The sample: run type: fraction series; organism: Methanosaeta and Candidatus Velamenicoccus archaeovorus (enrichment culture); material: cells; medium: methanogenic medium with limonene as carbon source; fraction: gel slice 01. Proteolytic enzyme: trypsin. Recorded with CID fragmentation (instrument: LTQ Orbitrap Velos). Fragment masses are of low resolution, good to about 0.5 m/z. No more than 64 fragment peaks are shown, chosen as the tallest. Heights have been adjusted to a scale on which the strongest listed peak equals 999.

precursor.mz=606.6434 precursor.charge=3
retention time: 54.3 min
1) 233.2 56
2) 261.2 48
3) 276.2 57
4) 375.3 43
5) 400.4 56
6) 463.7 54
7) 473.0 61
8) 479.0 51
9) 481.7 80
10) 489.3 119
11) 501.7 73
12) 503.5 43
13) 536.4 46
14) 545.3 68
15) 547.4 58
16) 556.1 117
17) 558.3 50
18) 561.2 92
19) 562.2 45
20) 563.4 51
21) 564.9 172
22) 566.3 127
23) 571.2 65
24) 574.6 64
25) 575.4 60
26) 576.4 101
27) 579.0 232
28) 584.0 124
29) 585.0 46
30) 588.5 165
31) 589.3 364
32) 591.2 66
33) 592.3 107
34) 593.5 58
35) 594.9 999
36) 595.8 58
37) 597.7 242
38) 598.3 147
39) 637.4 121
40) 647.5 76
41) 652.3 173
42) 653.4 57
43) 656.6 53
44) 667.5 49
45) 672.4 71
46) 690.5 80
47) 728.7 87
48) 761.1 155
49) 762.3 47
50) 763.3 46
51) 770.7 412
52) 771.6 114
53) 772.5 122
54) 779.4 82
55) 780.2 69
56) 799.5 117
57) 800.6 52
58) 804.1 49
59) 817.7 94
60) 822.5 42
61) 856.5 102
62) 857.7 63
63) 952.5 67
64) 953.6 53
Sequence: IFSGTLAGNTGFYNVTR - confident
Modifications: none
Precursor error: -1.3 ppm
Backbone bonds with an ion: 10 of 16
Order taken from the database: I1-F2, S3-A7, N9-T10
Interpreted peaks: 233.2 is a2; 261.2 is b2; 276.2 is y2; 375.3 is y3; 489.3 is y4; 536.4 is y9(2+); 564.9 is y10(2+); 584.0 is b12(2+); 652.3 is y5; 653.4 is y5+i; 672.4 is b7-18; 690.5 is b7; 770.7 is y15-18(2+); 779.4 is y15(2+); 799.5 is y6; 800.6 is y6+i; 822.5 is b16(2+); 856.5 is y7; 857.7 is y7+i